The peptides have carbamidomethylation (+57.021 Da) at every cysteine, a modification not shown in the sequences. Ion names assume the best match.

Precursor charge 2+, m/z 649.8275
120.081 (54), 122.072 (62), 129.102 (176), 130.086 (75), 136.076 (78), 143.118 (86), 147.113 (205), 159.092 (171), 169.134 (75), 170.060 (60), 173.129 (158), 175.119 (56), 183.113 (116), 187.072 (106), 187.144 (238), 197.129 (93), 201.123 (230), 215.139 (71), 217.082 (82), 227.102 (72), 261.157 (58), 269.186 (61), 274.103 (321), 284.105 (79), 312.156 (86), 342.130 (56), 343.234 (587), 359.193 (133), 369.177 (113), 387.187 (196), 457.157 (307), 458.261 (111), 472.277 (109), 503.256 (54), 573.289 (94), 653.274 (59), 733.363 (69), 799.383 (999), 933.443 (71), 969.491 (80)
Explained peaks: 147.113 (y1), 343.234 (y3), 458.261 (y4), 573.289 (y5), 799.383 (y7), 969.491 (y9), 201.123 (b2), 387.187 (b4), 129.102 (y1-H2O), 130.086 (y1-NH3), 183.113 (b2-H2O), 312.156 (b3-H2O), 369.177 (b4-H2O), 173.129 (a2), 359.193 (a4), 169.134 (int(PV-CO)), 187.072 (int(EG)), 197.129 (int(PV)), 217.082 (int(SE)), 227.102 (int(PE)), 274.103 (int(SEG)), 342.130 (int(PED)), 457.157 (int(PEDD)), 653.274 (int(PEDDPV))
Interpretation: LSEGIPEDDPVK
Reliability: 99%
PTMs: none | Error: +0.2 ppm | Bond coverage: 8 of 11 | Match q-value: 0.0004 | Order not shown by the fragments: L1-S2, P6-E7, P10-V11

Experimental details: Organisms in this study: Spodoptera frugiperda and Trichoplusia ni. Enzyme used for proteolysis: trypsin. Where isotope peaks gave a fragment's charge, it was converted to its singly charged m/z.